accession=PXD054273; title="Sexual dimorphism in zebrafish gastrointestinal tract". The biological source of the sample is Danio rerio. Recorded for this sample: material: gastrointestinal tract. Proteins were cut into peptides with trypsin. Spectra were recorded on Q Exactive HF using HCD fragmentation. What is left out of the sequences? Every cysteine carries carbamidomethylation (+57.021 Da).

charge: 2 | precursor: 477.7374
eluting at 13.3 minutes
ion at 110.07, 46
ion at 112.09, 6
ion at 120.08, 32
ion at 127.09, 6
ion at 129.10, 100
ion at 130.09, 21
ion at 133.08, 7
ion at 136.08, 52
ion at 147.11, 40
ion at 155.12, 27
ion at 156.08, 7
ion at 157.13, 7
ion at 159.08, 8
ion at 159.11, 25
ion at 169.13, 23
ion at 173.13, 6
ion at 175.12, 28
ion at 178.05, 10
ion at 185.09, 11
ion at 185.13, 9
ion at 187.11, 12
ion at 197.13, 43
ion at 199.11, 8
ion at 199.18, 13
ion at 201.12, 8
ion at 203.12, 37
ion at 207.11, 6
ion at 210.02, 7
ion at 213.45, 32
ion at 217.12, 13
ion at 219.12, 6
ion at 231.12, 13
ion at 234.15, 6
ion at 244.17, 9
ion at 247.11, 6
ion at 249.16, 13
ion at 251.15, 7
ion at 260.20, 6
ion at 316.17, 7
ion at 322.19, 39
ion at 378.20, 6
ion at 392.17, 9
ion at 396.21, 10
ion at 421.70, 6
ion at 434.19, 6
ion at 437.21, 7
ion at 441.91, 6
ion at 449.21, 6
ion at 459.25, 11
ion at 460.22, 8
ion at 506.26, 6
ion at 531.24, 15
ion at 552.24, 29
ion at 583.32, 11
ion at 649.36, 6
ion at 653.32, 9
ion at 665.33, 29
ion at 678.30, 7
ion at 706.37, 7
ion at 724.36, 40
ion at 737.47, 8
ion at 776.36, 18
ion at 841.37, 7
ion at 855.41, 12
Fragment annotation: 147.11 y1 | 234.15 y2 | 378.20 y4 | 506.26 y5 | 653.32 y6 | 724.36 y7 | 855.41 y8 | 231.12 b2 | 129.10 y1-H2O | 130.09 y1-NH3 | 217.12 y2-NH3 | 203.12 a2 | 120.08 immonium F
Proposed peptide: VMAFQGSSK
Confidence: 0.99
Formula: C41H67N11O13S
Calculated mass: 953.4641 Da
Error: -4.0 ppm
Matched intensity: 32%
From protein: Legumain (lgmn, Q6NYJ7)
Residues: 282-290
Species: Danio rerio